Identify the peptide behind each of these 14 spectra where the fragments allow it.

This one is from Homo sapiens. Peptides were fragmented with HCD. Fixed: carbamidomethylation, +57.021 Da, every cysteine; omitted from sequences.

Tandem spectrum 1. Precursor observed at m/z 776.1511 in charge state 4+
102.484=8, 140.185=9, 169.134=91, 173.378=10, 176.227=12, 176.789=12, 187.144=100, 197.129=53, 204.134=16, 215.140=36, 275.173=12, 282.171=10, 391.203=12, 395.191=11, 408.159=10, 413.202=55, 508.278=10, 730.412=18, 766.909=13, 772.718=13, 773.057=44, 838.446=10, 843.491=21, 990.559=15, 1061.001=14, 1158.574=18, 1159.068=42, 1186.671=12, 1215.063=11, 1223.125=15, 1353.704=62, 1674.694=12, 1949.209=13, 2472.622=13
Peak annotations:
mz,ion
204.134,y2
275.173,y3
730.412,y7
843.491,y8
990.559,y9
1353.704,y12
766.909,y14-17^2
Assignment: M[Oxidation]AERLANQFAIYKPVTDFFLQLVDAGK - possible; else TIESILEPVAQQISHLVIMHEEGEVDGK - unlikely

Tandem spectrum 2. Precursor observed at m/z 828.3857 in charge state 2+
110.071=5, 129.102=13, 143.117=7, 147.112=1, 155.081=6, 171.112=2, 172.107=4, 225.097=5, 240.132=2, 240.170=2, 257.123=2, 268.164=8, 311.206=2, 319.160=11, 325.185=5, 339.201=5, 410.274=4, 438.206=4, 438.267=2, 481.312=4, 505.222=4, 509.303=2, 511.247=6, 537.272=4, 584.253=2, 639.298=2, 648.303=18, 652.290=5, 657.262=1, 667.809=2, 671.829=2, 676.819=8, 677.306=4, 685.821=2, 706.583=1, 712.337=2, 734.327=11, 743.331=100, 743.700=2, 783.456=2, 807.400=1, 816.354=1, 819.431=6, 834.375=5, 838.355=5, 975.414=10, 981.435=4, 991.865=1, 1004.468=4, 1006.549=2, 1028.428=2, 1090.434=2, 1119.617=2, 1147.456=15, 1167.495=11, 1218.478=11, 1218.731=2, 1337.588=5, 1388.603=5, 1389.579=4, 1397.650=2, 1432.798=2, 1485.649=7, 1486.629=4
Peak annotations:
mz,ion
319.160,y3
505.222,y5
652.290,y6
838.355,y8
975.414,y9
1090.434,y10
1147.456,y11
1218.478,y12
1388.603,y14
1485.649,y15
743.331,y15^2
171.112,b2
268.164,b3
325.185,b4
438.267,b5
509.303,b6
1004.468,b11
1337.588,b14
734.327,y15-18^2
143.117,a2
240.170,a3
410.274,a5
481.312,a6
155.081,int PG
339.201,int PGLA
511.247,int PGLAGD
110.071,immonium H
Assignment: GLPGLAGDHGEFGEKGD - confident

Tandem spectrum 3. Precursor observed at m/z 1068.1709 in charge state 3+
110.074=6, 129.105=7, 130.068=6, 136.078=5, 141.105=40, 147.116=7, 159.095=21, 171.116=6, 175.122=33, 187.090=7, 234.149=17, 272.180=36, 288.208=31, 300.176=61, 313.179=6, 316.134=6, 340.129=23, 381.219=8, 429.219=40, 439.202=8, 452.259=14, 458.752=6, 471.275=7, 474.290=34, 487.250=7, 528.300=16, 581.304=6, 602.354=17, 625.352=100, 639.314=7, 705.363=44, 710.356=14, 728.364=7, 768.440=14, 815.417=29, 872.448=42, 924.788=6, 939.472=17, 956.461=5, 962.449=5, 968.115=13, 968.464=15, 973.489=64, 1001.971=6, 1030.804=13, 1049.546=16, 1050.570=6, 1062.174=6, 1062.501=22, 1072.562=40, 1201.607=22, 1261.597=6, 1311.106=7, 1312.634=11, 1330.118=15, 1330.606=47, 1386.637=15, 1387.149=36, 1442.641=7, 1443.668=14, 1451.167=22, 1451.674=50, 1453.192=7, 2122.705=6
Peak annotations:
mz,ion
147.116,y1
234.149,y2
381.219,y3
452.259,y4
581.304,y5
815.417,y7
872.448,y8
973.489,y9
487.250,y9^2
1072.562,y10
1201.607,y11
129.105,y1-18
956.461,y9-17
1312.634,y12-17
1062.174,p-18^3
1062.501,p-17^3
110.074,immonium H
136.078,immonium Y
Assignment: [Acetyl]-DSEASRQRFRQFCYQEVTGPHEAFSK - probable

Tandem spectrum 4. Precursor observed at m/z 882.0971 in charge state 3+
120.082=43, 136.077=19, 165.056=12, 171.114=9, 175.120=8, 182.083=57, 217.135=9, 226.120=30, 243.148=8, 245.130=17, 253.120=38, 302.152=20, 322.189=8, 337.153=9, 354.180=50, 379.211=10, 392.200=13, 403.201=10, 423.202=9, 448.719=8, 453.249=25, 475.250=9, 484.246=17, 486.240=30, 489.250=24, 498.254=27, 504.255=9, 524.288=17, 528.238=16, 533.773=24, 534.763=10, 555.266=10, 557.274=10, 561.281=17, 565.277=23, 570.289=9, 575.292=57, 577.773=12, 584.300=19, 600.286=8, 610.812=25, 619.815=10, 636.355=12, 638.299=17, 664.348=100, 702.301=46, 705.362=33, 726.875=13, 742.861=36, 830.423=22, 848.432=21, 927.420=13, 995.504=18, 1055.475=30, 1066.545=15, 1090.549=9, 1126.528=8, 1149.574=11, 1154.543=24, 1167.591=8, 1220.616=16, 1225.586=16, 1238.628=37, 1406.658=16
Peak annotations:
mz,ion
182.083,y1
253.120,y2
705.362,y6
1406.658,y11
379.211,b3
565.277,b5
664.348,b6
848.432,b8
995.504,b9
498.254,b9^2
1066.545,b10
533.773,b10^2
1167.591,b11
584.300,b11^2
1238.628,b12
619.815,b12^2
830.423,b8-18
489.250,b9-18^2
1149.574,b11-18
575.292,b11-18^2
1220.616,b12-18
610.812,b12-18^2
636.355,a6
171.114,int VA
217.135,int PF-28
226.120,int PQ
245.130,int PF
354.180,int PQQ
392.200,int PFF
403.201,int PSFA
423.202,int HADV
453.249,int PQQV
524.288,int PQQVA
555.266,int PFFY
702.301,int PFFYM[Oxidation]
120.082,immonium F
136.077,immonium Y
Assignment: IQHADVPSFATAPFFYM[Oxidation]PQQVAY - confident

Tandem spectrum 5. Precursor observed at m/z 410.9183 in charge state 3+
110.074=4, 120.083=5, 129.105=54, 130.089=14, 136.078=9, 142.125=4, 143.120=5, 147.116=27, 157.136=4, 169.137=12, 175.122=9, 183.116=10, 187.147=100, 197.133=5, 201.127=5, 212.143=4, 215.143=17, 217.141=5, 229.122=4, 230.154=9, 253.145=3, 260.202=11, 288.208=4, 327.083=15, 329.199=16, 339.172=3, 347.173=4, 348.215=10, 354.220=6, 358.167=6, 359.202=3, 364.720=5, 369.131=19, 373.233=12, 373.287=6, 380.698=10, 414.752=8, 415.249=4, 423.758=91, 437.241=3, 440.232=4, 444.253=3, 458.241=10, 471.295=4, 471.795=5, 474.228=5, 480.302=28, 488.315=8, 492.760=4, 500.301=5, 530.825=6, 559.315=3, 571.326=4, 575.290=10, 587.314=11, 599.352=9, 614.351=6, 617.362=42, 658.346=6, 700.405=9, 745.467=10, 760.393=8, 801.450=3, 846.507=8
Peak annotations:
mz,ion
147.116,y1
260.202,y2
373.287,y3
187.147,y3^2
488.315,y4
617.362,y5
373.233,y6^2
846.507,y7
423.758,y7^2
480.302,y8^2
530.825,y9^2
354.220,y9^3
129.105,y1-18
130.089,y1-17
599.352,y5-18
364.720,y6-17^2
414.752,y7-18^2
415.249,y7-17^2
471.295,y8-18^2
143.120,a1
197.133,int TL-18
201.127,int DI-28
212.143,int TK-18
215.143,int TL
229.122,int DI
230.154,int TK
358.167,int EDI
359.202,int TKE
474.228,int TKED
Assignment: [Acetyl]-KTLTKEDIIK - probable; else K[Acetyl]TLTKEDIIK - unlikely

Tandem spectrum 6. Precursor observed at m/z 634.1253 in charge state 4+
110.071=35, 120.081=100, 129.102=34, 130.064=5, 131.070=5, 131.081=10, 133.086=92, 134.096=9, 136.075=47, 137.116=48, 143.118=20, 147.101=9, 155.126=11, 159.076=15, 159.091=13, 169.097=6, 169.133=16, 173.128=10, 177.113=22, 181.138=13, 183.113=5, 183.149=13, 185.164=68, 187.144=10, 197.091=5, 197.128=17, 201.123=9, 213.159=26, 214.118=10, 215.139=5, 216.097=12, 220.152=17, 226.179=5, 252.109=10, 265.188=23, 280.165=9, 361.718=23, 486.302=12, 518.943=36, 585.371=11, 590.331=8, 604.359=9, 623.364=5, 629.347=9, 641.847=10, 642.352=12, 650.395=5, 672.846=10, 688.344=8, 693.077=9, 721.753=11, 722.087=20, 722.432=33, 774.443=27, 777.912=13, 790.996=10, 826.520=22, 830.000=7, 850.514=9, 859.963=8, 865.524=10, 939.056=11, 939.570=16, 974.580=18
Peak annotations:
mz,ion
486.302,y4
585.371,y5
722.432,y6
361.718,y6^2
850.514,y7
865.524,y16^2
939.056,y17^2
974.580,y18^2
721.753,y20^3
774.443,y22^3
213.159,b2
185.164,a2
110.071,immonium H
120.081,immonium F
722.087,y20^3 13C
Assignment: VLSASQAFAAQRGLAVLKHVLTPR - probable

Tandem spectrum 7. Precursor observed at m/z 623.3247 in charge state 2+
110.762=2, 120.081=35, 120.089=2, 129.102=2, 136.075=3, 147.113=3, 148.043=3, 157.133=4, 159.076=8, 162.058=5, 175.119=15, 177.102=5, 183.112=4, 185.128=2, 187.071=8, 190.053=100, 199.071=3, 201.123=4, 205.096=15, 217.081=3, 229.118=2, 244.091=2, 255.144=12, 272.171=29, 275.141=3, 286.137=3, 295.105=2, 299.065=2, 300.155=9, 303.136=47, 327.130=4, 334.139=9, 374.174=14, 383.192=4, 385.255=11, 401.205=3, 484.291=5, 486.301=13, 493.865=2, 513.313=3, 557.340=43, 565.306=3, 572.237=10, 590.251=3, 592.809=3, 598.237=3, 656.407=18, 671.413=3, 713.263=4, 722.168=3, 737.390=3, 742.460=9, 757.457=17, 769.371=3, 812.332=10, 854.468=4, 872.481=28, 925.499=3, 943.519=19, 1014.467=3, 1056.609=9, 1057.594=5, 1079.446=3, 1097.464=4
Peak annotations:
mz,ion
175.119,y1
272.171,y2
385.255,y3
486.301,y4
557.340,y5
656.407,y6
757.457,y7
872.481,y8
943.519,y9
1056.609,y10
190.053,b1
303.136,b2
374.174,b3
590.251,b5
255.144,y2-17
854.468,y8-18
572.237,b5-18
162.058,a1
275.141,a2
157.133,int LA-28
159.076,int AD-28
183.112,int TV-18
185.128,int LA
187.071,int AD
199.071,int DT-18
201.123,int TV
217.081,int DT
300.155,int LAD
401.205,int LADT
Assignment: [Acetyl]-M[Oxidation]LADTVATLPR - confident

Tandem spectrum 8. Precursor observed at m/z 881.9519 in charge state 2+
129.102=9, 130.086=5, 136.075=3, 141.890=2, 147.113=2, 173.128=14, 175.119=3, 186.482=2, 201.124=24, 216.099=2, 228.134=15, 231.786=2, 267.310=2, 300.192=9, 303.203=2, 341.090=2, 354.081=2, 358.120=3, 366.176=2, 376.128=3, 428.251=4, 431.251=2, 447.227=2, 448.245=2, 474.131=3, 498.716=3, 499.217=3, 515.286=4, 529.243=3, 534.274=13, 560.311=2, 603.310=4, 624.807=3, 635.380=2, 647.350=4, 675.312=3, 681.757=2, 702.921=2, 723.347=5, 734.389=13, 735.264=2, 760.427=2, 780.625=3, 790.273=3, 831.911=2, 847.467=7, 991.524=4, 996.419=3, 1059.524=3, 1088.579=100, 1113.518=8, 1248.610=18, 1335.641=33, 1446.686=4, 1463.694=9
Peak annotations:
mz,ion
147.113,y1
303.203,y3
534.274,y5
647.350,y6
734.389,y7
847.467,y8
991.524,y10
1088.579,y11
1248.610,y12
624.807,y12^2
1335.641,y13
1463.694,y14
201.124,b2
300.192,b3
428.251,b4
515.286,b5
675.312,b6
129.102,y1-18
130.086,y1-17
1446.686,y14-17
723.347,y14-18^2
173.128,a2
216.099,int QS
228.134,int VQ
358.120,int QSC-18
376.128,int QSC
Assignment: SLVQSCPGSLSLCAGVK - confident

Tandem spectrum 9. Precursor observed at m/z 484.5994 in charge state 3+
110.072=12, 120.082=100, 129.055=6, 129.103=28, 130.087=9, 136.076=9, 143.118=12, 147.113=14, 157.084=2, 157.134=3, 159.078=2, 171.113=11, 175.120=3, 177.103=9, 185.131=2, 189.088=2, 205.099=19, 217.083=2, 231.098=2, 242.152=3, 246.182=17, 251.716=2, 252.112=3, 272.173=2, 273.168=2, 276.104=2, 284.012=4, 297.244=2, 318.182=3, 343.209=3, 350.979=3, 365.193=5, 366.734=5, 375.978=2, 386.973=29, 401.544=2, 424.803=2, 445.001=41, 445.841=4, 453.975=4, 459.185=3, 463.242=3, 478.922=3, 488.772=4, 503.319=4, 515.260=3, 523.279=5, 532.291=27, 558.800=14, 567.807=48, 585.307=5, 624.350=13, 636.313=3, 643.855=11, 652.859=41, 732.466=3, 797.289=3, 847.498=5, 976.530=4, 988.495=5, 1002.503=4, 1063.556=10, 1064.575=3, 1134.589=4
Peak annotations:
mz,ion
147.113,y1
246.182,y2
503.319,y4
732.466,y6
366.734,y6^2
847.498,y7
976.530,y8
488.772,y8^2
1063.556,y9
532.291,y9^2
1134.589,y10
567.807,y10^2
624.350,y11^2
652.859,y12^2
205.099,b2
318.182,b3
129.103,y1-18
130.087,y1-17
523.279,y9-18^2
558.800,y10-18^2
643.855,y12-18^2
177.103,a2
478.922,p-17^3
143.118,int GL-28
157.134,int LA-28
159.078,int AS
171.113,int GL
185.131,int LA
189.088,int SE-28
217.083,int SE
242.152,int GLA
120.082,immonium F
Assignment: FGLASEDTKKEVK - confident

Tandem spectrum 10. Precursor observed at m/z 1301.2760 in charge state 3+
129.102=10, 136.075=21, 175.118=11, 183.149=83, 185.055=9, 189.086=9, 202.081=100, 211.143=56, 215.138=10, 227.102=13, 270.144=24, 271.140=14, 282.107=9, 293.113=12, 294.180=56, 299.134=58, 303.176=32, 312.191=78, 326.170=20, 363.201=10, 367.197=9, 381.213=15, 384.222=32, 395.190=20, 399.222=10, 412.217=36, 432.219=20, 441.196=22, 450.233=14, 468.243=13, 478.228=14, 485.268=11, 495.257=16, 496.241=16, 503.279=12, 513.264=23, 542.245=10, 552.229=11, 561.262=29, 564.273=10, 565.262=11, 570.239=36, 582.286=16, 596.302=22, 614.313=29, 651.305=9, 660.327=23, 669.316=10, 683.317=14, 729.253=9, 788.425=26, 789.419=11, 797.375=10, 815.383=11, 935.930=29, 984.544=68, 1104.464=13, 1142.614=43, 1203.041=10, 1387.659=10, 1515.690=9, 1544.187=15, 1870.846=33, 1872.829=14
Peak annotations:
mz,ion
175.118,y1
303.176,y2
432.219,y3
561.262,y4
660.327,y5
788.425,y6
984.544,y8
1142.614,y10
1870.846,y16
935.930,y16^2
1203.041,y20^2
1544.187,y26^2
202.081,b2
299.134,b3
412.217,b4
513.264,b5
815.383,b8
185.055,b2-17
282.107,b3-17
395.190,b4-17
495.257,b5-18
496.241,b5-17
582.286,b6-18
669.316,b7-18
797.375,b8-18
271.140,a3
384.222,a4
485.268,a5
183.149,int PL-28
189.086,int TS
211.143,int PL
215.138,int LT
227.102,int PE
293.113,int YE
294.180,int PLT-18
312.191,int PLT
326.170,int PID
399.222,int PLTS
441.196,int PIDD
570.239,int PIDDE
614.313,int PLTSSQ
683.317,int PIDDEI
729.253,int PEEEED
136.075,immonium Y
Assignment: SNPLTSSQPIDDEIYEELPEEEEDSAPVKVEEQR - probable

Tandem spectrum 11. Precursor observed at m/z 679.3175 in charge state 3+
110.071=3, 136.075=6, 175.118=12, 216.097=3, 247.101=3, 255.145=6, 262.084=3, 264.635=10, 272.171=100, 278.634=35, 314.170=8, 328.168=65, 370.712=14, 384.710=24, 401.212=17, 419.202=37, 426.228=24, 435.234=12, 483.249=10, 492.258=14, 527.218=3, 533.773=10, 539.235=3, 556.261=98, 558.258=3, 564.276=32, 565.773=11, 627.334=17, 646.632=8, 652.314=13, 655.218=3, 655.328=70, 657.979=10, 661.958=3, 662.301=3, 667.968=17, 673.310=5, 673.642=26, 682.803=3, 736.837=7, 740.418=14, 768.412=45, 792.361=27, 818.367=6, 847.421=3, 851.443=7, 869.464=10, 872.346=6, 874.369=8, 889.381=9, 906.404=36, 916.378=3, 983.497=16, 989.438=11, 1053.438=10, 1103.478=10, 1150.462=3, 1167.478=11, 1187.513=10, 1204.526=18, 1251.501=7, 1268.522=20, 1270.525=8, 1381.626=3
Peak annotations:
mz,ion
175.118,y1
272.171,y2
401.212,y3
564.276,y4
792.361,y6
906.404,y7
1053.438,y8
527.218,y8^2
1167.478,y9
1268.522,y10
419.202,b3
556.261,b4
278.634,b4^2
655.328,b5
328.168,b5^2
768.412,b6
384.710,b6^2
869.464,b7
435.234,b7^2
983.497,b8
492.258,b8^2
565.773,b9^2
736.837,b12^2
818.367,b13^2
255.145,y2-17
889.381,y7-17
989.438,y8-64
1103.478,y9-64
1150.462,y9-17
1204.526,y10-64
1251.501,y10-17
682.803,y11-17^2
539.235,b4-17
851.443,b7-18
426.228,b7-18^2
483.249,b8-18^2
874.369,b14-17^2
627.334,a5
740.418,a6
657.979,p-64^3
673.310,p-18^3
673.642,p-17^3
216.097,int TN
262.084,int NM[Oxidation]
110.071,immonium H
136.075,immonium Y
Assignment: RFDHVITNM[Oxidation]NNNYEPR - confident

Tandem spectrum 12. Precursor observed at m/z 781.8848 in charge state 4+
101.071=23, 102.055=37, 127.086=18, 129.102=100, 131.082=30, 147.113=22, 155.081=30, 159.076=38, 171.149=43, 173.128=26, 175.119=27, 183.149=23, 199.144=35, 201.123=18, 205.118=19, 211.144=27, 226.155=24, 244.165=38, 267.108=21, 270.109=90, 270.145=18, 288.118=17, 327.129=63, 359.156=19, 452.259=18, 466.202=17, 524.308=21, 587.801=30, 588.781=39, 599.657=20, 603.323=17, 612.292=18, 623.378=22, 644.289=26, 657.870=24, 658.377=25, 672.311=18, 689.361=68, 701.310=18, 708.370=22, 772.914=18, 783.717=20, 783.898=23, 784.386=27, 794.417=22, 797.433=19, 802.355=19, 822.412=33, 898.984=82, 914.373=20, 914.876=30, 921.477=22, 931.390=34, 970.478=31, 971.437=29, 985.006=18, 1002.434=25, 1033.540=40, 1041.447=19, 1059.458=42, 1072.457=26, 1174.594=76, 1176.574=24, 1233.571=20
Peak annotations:
mz,ion
205.118,y2
1174.594,y11
587.801,y11^2
898.984,y17^2
599.657,y17^3
985.006,y19^2
1033.540,y20^2
689.361,y20^3
708.370,y21^3
159.076,b2
288.118,b3
359.156,b4
802.355,b8
931.390,b9
466.202,b9^2
1002.434,b10
1059.458,b11
270.109,b3-18
914.373,b9-17
1041.447,b11-18
131.082,a2
327.129,int GPGD
524.308,int PLLEA
623.378,int PLLEAV
102.055,immonium E
Assignment: ASEAKEGEEAGPGDPLLEAVPKTGDEKDVSV - probable

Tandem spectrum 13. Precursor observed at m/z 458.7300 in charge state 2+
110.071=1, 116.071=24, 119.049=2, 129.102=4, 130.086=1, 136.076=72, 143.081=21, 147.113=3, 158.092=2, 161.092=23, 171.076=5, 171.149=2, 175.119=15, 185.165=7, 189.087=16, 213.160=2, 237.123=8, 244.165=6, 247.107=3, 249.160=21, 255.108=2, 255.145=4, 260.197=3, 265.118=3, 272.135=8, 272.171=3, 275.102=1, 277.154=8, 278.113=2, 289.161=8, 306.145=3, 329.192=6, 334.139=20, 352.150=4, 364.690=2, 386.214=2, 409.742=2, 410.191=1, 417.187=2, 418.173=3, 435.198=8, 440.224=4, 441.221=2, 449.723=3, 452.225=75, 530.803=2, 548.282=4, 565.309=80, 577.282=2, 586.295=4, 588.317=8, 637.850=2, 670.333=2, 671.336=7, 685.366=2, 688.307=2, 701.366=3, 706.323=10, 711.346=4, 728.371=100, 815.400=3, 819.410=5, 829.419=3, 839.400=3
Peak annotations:
mz,ion
175.119,y1
289.161,y2
452.225,y3
565.309,y4
728.371,y5
364.690,y5^2
829.419,y6
189.087,b2
352.150,b3
158.092,y1-17
272.135,y2-17
435.198,y3-17
548.282,y4-17
711.346,y5-17
171.076,b2-18
334.139,b3-18
161.092,a2
449.723,p-18^2
237.123,int TY-28
247.107,int TY-18
249.160,int YL-28
265.118,int TY
277.154,int YL
278.113,int YN
136.076,immonium Y
Assignment: STYLYNR - confident

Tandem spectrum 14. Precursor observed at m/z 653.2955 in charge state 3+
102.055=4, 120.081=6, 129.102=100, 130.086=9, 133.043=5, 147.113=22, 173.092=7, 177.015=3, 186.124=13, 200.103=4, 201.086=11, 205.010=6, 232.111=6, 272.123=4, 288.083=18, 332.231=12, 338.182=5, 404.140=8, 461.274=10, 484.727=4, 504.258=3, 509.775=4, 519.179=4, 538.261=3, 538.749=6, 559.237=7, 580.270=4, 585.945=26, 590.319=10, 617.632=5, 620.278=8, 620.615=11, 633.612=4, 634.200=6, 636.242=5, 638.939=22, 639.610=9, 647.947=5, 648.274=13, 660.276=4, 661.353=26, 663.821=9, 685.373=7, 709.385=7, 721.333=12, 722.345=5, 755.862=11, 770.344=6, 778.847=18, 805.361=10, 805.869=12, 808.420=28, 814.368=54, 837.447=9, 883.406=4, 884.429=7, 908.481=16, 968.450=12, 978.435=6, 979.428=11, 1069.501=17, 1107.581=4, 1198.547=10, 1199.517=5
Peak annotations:
mz,ion
147.113,y1
332.231,y3
461.274,y4
590.319,y5
661.353,y6
808.420,y7
968.450,y8
484.727,y8^2
1069.501,y9
1198.547,y10
663.821,y11^2
721.333,y12^2
778.847,y13^2
814.368,y14^2
585.945,y15^3
129.102,y1-18
130.086,y1-17
770.344,y13-17^2
805.361,y14-18^2
102.055,immonium E
120.081,immonium F
133.043,immonium C(cam)
805.869,y14-18^2 13C
Assignment: [Acetyl]-CKADDKETCFAEEGKK - confident